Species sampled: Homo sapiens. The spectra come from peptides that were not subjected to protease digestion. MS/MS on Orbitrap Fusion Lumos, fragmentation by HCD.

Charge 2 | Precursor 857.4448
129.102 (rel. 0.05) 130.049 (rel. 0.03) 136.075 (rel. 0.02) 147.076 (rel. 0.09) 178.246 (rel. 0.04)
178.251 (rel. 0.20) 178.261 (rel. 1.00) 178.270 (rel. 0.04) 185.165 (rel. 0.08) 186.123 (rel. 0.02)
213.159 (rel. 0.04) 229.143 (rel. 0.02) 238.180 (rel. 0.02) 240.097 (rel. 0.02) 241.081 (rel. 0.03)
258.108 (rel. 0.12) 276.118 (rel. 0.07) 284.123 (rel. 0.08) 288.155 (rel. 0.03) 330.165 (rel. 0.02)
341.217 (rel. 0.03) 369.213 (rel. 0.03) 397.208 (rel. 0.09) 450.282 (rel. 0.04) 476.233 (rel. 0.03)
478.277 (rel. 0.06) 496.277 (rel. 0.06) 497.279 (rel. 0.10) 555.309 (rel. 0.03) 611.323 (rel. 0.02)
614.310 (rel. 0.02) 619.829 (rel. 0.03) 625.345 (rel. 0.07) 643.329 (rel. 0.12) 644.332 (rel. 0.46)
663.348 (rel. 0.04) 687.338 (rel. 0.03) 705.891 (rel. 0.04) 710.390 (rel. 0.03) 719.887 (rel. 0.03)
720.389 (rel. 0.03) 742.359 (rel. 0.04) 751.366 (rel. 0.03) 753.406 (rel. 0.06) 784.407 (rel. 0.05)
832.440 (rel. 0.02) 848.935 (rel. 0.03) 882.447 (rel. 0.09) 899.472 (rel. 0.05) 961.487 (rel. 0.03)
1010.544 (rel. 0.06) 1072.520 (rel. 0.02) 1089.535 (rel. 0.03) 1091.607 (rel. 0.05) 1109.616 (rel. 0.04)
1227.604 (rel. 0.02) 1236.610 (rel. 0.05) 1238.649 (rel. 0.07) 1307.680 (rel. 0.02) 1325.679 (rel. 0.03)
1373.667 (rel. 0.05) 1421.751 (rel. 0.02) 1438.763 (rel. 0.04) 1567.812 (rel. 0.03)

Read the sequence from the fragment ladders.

The neutral mass calculated from the precursor m/z 857.4448 and charge 2+ is 1712.875 Da.

y series from the C-terminal end, starting value H2O + H+ (19.018):
y1 147.076: +128.058 = Q
y2 276.118: +129.042 = E
y4 476.233: +200.115 = a mass that would fit L/I + S, or T + V
y(n) 832.440: +356.207 = an unresolved gap
y(n) 961.487: +129.047 = E
y(n) 1089.535: +128.048 = Q
y(n) 1236.610: +147.075 = F
y(n) 1373.667: +137.057 = H
Gap between the last y ion and the whole peptide (MH+): 340.22 = an unresolved gap

Stepping through the b ions from the N-terminus, beginning from a proton (1.007):
b2 213.159: +212.152 = a mass that would fit L/I + V
b3 341.217: +128.058 = Q
b4 478.277: +137.060 = H
b5 625.345: +147.068 = F
b6 753.406: +128.061 = Q
b7 882.447: +129.041 = E
b8 1010.544: +128.097 = K
b9 1109.616: +99.072 = V
b10 1238.649: +129.033 = E
b11 1325.679: +87.030 = S
b12 1438.763: +113.084 = L/I
b13 1567.812: +129.049 = E
Going from the last b ion to the whole peptide (MH+ minus water): 128.06 = Q

The steps fix <gap 212.152>QHFQEKVESLEQ, where a mass stands for residues that they leave open. L stands for leucine or isoleucine, which have the same mass.

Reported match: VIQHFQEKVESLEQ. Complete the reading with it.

The gap of 212.152 is VI, calculated 212.152.
Whole peptide: calculated 1712.873 Da, measured 1712.875.

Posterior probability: 99%
Peak annotations: y2-H2O at 258.108; b7 at 882.447; y1 at 147.076; a2 at 185.165; y2 at 276.118; b5 at 625.345; b10 at 1238.649; b4 at 478.277; b8 at 1010.544; b6 at 753.406; b13^2 at 784.407; y10 at 1236.610; b9-H2O at 1091.607; y11 at 1373.667; b12 at 1438.763; b2 at 213.159; b9 at 1109.616; y12-H2O^2 at 742.359; a4 at 450.282; b11^2 at 663.348; y9 at 1089.535; b3 at 341.217; b13 at 1567.812; b11 at 1325.679; y8 at 961.487; b10^2 at 619.829; y1-NH3 at 130.049; b12^2 M+1 at 720.389; prec-NH3^2 at 848.935; y11^2 at 687.338; b9^2 at 555.309; b12^2 at 719.887; y4 at 476.233; y12^2 at 751.366; y7 at 832.440; y9-NH3 at 1072.520; b12-NH3 at 1421.751; b11-H2O at 1307.680; internal ESL at 330.165